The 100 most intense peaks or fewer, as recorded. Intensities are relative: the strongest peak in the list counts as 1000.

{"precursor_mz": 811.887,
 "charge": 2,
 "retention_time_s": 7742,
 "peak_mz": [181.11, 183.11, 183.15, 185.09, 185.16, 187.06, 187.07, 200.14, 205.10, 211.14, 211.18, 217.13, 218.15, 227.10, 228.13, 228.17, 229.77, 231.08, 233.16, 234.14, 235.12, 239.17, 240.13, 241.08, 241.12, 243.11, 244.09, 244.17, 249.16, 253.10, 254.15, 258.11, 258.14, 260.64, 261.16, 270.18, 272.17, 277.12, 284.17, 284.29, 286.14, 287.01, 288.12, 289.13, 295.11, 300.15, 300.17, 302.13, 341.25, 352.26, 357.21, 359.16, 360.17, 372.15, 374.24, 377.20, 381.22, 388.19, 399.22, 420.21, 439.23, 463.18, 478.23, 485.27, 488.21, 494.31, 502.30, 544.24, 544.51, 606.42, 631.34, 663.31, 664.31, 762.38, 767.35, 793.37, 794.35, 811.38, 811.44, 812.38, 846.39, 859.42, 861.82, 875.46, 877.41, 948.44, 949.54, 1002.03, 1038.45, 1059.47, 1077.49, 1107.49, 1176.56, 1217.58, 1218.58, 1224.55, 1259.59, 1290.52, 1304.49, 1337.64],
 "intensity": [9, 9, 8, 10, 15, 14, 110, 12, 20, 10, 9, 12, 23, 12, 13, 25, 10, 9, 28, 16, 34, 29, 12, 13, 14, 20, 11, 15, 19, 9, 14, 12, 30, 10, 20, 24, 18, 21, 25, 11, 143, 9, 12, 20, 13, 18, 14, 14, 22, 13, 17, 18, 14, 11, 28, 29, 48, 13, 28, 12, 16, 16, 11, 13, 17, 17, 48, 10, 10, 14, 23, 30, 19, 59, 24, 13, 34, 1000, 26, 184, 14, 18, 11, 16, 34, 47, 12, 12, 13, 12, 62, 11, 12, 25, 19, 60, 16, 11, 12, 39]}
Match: DAVLFEADMEGANLK
Confidence: confident
Chemical formula: C70H111N17O25S; Share of listed intensity explained: 25%; Bond coverage: 10 of 14; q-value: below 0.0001; Residues the ladder does not order: D1-A2, G11-A12, N13-K15
Fragment matches:
286.14 b3
187.07 b2
1077.49 y10
1224.55 y11
762.38 y7
502.30 y5
948.44 y9
1337.64 y12
877.41 y8
258.14 a3
399.22 b4
374.24 y3
631.34 y6
243.11 internal-GAN
357.21 y3-NH3
463.18 internal-FEAD
485.27 y5-NH3
1059.47 y10-H2O
258.11 internal-EGA
372.15 internal-EGAN

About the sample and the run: Species: Chlorobaculum tepidum TLS. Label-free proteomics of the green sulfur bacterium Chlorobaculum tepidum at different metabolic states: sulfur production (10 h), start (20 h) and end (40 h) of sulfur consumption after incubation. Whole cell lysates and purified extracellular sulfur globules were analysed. Sample conditions: material: whole cell lysate; time: 20 hours post incubation. Peptides were generated by digestion with trypsin. Fragmented using HCD.